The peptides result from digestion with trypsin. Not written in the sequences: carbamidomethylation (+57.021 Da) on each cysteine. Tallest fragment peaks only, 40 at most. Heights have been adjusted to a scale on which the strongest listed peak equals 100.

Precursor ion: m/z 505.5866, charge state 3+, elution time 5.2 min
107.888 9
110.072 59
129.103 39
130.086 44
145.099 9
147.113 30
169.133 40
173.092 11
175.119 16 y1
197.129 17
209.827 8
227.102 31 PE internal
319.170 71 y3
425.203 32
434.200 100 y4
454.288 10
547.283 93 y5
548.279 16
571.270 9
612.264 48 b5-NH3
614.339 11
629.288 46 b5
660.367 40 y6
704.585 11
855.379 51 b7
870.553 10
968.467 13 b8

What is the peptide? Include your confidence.
KEQENPEILN(deam)GSR (almost certain)

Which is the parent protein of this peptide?
Signal recognition particle protein (ffh, P56005, Helicobacter pylori), residues 379 to 391.

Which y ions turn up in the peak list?
y1, y3, y4, y5 and y6.